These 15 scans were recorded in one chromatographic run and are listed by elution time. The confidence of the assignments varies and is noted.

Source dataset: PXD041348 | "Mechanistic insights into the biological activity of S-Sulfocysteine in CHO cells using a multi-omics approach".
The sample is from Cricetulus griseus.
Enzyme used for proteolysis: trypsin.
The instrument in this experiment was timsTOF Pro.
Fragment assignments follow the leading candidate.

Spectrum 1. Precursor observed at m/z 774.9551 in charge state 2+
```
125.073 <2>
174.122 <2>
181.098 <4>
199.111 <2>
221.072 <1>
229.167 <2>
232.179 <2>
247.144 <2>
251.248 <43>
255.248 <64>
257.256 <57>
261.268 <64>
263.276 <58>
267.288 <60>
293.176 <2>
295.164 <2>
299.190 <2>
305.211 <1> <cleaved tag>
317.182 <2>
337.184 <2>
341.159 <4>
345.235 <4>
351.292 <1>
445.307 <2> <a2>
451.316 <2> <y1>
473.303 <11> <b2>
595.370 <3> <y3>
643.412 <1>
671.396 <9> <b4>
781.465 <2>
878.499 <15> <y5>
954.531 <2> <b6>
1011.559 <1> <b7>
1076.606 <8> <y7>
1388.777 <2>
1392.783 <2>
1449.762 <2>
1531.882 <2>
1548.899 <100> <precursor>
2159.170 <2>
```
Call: [TMTpro]-PAPTPWGSK[TMTpro] (good, 85%)
Molecular formula: C60[13C]14H115N13[15N]4O18

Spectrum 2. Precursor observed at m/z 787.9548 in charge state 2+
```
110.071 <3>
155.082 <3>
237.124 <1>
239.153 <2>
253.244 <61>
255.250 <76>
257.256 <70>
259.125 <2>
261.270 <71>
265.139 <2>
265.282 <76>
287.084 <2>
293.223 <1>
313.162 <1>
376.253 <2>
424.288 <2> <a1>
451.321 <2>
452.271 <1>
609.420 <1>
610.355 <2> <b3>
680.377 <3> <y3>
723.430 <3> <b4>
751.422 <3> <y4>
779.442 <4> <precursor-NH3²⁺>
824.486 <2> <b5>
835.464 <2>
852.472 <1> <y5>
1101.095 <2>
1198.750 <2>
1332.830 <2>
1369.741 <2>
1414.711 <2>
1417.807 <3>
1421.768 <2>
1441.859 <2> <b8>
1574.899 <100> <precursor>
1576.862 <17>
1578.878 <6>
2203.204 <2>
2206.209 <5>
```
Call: [TMTpro]-FSALTANK[TMTpro]D (good, 85%)
Molecular formula: C58[13C]14H117N13[15N]4O21 | Specificity: one end was not made by the enzyme

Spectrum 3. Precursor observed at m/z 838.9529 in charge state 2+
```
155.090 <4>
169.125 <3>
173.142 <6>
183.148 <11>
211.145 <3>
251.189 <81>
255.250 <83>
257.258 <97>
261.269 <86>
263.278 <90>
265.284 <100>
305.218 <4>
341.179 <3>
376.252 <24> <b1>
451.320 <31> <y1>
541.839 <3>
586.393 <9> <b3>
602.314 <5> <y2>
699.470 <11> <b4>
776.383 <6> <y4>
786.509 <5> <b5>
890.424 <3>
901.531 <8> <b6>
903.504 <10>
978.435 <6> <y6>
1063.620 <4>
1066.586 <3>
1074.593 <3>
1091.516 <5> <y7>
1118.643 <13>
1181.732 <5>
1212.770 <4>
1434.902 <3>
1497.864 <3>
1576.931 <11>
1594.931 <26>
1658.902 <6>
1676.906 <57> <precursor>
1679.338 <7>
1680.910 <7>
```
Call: [TMTpro]-APILSDSSC[Trioxidation]K[TMTpro] (tentative, 40%)

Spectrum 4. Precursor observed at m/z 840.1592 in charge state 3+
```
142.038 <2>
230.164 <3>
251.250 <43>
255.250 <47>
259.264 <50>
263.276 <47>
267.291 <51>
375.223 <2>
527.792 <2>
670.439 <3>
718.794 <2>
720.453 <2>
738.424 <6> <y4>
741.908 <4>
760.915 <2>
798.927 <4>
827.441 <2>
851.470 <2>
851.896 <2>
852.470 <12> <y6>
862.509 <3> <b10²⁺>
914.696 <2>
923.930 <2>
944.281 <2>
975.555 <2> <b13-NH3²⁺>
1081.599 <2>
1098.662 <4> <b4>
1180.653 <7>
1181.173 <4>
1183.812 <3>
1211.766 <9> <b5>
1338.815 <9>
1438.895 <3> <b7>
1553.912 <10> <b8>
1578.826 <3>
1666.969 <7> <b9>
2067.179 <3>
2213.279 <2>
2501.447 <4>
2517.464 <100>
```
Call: [TMTpro]-TK[TMTpro]PYIQVDIGGGQ[Deamidated]TK[TMTpro] (good, 85%)
Molecular formula: C95[13C]21H191N21[15N]6O33

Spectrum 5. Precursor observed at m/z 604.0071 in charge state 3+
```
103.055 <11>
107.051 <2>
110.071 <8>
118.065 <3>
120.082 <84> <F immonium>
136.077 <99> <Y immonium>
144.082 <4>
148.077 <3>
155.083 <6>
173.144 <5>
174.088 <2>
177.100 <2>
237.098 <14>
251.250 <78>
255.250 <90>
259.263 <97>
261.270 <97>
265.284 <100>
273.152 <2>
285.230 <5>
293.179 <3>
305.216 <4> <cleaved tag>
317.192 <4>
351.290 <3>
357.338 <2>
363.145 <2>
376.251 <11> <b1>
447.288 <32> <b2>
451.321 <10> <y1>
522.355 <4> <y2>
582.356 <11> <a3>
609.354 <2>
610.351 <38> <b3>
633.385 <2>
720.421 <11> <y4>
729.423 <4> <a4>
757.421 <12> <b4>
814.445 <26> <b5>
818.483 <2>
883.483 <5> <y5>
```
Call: [TMTpro]-AAYFGIYDT[Dehydrated]AK[TMTpro] (tentative, 60%) / [TMTpro]-AAYFGIYD[Dehydrated]TAK[TMTpro] (speculative, 30%)
Positional isomers that this scan does not fully resolve.

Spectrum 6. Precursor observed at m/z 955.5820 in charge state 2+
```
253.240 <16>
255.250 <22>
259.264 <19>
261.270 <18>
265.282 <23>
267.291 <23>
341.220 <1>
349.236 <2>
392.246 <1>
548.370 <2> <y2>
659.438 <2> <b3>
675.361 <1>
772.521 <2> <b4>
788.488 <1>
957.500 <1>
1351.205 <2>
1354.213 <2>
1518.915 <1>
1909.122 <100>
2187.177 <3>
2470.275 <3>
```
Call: [TMTpro]-QLLLGPTYATPK[TMTpro] (fair, 75%)

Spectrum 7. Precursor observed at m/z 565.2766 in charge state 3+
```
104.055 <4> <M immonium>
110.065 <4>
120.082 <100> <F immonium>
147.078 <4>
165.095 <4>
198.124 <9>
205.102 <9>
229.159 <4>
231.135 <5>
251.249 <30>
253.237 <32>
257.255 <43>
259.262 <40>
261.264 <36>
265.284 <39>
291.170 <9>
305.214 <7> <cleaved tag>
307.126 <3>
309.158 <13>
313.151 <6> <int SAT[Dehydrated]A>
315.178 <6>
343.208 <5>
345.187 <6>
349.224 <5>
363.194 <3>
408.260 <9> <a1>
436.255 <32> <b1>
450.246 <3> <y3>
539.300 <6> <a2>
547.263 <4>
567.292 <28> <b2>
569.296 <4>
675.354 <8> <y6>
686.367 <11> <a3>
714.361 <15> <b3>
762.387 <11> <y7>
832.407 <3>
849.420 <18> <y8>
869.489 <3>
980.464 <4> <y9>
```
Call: [TMTpro]-MMFMSSAT[Dehydrated]AFQR (fair, 75%) / [TMTpro]-MMFMSS[Dehydrated]ATAFQR (speculative, 10%)
Positional isomers that this scan does not fully resolve.

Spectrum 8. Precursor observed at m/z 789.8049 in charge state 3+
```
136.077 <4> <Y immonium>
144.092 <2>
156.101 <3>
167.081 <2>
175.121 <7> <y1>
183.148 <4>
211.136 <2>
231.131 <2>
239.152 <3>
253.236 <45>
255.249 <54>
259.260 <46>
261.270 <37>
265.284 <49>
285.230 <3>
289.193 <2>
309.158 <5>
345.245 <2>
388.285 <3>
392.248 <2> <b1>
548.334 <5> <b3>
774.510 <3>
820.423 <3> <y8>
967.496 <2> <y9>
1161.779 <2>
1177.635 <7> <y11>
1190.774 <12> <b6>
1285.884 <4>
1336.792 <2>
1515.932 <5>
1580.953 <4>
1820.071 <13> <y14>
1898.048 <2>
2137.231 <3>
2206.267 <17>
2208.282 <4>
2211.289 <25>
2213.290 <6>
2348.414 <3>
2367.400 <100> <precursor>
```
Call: [TMTpro]-SGVPLK[TMTpro]PLFGPGYTGIR (good, 90%)
Molecular formula: C99[13C]14H181N23[15N]4O27 | Specificity: one end was not made by the enzyme

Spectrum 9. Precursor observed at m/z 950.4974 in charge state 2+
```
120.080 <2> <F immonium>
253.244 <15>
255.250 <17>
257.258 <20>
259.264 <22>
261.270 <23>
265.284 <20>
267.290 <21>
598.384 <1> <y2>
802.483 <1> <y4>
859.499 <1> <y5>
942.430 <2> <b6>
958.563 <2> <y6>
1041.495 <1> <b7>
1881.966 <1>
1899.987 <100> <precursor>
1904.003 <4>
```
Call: [TMTpro]-SFC[Carbamidomethyl]GADVGGFFK[TMTpro] (good, 90%)
Molecular formula: C75[13C]14H132N16[15N]4O23S | Specificity: one end was not made by the enzyme

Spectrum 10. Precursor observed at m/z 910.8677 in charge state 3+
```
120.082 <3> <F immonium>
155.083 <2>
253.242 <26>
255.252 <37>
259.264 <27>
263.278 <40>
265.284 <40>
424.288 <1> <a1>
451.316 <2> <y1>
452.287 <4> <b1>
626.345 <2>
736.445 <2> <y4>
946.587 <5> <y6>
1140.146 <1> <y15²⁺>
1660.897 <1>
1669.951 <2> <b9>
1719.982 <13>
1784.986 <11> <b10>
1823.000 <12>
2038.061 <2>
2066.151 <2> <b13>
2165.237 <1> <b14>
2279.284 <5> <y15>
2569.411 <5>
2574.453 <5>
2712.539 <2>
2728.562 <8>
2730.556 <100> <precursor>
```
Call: [TMTpro]-FPGFLENQK[TMTpro]DPLAVDK[TMTpro] (fair, 70%)

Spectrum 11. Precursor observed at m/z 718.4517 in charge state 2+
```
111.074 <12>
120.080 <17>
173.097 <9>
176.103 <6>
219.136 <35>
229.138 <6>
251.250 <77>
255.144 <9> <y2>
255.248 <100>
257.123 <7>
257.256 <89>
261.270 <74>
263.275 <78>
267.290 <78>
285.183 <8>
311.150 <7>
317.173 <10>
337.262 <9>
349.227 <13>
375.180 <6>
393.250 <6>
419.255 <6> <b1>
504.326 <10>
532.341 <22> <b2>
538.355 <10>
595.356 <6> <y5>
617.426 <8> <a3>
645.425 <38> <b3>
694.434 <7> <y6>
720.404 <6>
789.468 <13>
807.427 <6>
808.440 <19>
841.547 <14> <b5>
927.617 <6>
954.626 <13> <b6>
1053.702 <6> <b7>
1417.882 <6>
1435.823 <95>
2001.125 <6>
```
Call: [TMTpro]-NLLPVLVQHV (good, 90%)
Molecular formula: C61[13C]7H115N15[15N]2O16 | Specificity: one end was not made by the enzyme

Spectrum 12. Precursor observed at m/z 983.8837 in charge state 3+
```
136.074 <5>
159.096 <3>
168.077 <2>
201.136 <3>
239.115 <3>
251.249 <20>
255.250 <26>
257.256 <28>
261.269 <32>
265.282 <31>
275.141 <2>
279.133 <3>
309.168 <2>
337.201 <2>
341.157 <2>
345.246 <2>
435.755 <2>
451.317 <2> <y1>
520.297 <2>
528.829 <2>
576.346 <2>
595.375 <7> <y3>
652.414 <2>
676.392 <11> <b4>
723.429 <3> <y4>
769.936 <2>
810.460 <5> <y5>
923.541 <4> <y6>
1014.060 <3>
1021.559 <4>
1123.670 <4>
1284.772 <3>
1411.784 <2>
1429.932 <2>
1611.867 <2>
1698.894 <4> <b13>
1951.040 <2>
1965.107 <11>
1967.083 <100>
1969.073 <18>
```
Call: [TMTpro]-SIGNPPVSLLQQC[Carbamidomethyl]TNILSQGSK[TMTpro] (good, 90%)
Molecular formula: C115[13C]14H219N31[15N]4O40S | Specificity: one end was not made by the enzyme

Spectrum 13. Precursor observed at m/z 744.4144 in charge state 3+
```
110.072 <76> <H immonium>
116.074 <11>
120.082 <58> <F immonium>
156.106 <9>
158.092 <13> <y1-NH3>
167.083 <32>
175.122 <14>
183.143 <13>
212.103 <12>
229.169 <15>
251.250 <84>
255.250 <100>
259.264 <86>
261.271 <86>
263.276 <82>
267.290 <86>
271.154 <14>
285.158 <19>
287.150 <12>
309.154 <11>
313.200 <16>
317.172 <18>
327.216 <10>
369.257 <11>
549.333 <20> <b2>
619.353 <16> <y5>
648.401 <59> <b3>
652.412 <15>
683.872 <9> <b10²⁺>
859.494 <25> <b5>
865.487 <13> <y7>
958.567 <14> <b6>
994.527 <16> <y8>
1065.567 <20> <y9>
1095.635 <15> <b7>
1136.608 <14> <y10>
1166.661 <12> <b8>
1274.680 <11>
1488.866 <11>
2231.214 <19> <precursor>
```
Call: [TMTpro]-PFVPNVHAAEFVPSFLR (firm, 99%)
Molecular formula: C101[13C]7H160N24[15N]2O25

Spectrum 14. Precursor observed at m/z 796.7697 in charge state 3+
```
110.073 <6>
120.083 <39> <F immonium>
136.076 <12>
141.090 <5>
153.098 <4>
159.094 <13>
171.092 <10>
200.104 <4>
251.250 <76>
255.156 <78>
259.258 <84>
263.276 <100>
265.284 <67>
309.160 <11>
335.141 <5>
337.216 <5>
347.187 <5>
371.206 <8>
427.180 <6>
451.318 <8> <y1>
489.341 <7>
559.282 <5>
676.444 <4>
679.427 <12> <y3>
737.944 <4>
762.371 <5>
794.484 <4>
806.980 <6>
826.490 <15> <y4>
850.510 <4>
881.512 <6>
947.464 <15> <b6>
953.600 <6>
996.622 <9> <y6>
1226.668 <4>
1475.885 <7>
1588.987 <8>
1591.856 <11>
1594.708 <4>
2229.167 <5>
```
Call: [TMTpro]-PGC[Carbamidomethyl]NVDLGGFAGLFDLK[TMTpro] (fair, 75%)

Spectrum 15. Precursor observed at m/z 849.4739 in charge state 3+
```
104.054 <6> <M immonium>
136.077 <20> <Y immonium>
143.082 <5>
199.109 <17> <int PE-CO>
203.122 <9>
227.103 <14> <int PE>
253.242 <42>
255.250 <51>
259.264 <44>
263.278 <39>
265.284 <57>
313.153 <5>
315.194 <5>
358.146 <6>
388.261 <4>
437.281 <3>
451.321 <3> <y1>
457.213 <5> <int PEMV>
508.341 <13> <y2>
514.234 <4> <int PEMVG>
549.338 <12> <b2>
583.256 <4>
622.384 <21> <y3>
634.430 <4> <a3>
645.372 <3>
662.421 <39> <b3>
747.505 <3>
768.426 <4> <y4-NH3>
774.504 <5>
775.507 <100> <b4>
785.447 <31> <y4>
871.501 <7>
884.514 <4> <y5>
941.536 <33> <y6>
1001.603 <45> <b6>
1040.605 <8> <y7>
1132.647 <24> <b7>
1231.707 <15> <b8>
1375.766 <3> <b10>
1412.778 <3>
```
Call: [TMTpro]-MIILPEMVGSMVGVYNGK[TMTpro] (firm, 99%)
Molecular formula: C102[13C]14H194N22[15N]4O30S3 | Specificity: one end was not made by the enzyme